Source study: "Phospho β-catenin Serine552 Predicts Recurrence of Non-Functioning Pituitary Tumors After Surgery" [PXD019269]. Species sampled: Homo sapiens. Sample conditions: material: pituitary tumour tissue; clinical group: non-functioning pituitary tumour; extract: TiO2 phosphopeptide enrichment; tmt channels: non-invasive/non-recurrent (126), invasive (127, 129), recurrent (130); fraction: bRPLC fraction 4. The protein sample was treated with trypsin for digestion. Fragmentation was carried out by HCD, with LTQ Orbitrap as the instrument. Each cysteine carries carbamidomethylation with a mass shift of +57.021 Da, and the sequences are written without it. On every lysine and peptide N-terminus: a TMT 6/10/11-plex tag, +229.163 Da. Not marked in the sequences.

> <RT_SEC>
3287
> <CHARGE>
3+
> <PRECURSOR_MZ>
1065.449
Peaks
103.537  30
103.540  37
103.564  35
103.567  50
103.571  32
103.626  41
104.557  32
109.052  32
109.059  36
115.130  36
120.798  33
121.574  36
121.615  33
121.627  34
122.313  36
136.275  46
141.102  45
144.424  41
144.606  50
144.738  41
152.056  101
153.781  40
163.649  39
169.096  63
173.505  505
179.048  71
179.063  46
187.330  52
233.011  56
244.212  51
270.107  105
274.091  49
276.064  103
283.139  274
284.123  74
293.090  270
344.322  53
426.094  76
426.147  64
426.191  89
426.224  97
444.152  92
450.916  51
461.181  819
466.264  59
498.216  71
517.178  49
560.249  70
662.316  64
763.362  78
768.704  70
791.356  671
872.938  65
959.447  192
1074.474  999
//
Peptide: ESESEPADPGDVEEEEMDSITEVPANC
Confidence: 0.90
Elemental formula: C126[13C]4H201N30[15N]O58S2; Matched intensity: 64%; Backbone bonds with an ion: 8 of 26; Taxon: Homo sapiens
Fragment annotation:
141.102 → internal-PA-28
169.096 → internal-PA
179.048 → y1
270.107 → internal-DPG
276.064 → y2-17
283.139 → internal-PAN
284.123 → internal-PAD
293.090 → y2
444.152 → y4-17
461.181 → y4
498.216 → internal-PGDVE
517.178 → internal-EEEE
560.249 → y5
662.316 → b4
763.362 → a5
791.356 → b5
959.447 → b7
1074.474 → b8